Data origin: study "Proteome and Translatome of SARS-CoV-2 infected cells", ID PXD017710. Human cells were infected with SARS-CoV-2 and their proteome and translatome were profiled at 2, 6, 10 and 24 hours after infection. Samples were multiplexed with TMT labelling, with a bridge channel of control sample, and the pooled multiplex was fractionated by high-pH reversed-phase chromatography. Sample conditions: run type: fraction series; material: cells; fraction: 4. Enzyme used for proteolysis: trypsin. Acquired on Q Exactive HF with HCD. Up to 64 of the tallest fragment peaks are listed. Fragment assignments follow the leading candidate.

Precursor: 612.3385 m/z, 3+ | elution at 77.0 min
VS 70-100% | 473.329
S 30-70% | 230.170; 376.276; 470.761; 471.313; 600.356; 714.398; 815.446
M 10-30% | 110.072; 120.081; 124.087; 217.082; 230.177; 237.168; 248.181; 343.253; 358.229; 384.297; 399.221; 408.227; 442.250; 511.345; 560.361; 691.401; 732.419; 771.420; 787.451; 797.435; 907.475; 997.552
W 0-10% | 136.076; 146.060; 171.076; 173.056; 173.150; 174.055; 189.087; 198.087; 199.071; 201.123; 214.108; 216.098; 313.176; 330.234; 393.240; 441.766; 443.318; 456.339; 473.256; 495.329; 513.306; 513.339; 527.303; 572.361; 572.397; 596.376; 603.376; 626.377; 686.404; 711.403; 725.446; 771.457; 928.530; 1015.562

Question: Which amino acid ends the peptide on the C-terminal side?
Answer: K (lysine).

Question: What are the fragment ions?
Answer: y1 +K(tmt) = 376.28, y2 +P = 473.33, y2(2+) = 237.17, y3 +S = 560.36, y4 +M = 691.40, y6 +SE = 907.48, b1 +(tmt)-Q = 358.23, b2 +L = 471.31, b3 +E = 600.36, b4 +N = 714.40, b5 +T = 815.45, b6 +I = 928.53, b7 +S = 1015.56, b5-H2O = 797.44, b7-H2O = 997.55, a1 = 330.23, a2 = 443.32, a3 = 572.36, a4 = 686.40, a5 = 787.45, SE-CO internal = 189.09, NT-H2O internal = 198.09, SE-H2O internal = 199.07, IS internal = 201.12, NT internal = 216.10, SE internal = 217.08, whole tag = 230.17

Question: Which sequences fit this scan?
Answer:
  (tmt)-QLENTISEMSPK(tmt) (confident, 99%)

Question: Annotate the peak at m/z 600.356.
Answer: At m/z 600.356 the ion is b3, which denotes the first 3 residues (QLE), charge 1+.

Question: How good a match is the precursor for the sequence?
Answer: Expected m/z 612.3377; deviation +1.3 ppm.

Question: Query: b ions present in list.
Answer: b1, b2, b3, b4, b5, b6 and b7.

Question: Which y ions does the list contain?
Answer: y1, y2, y3, y4 and y6.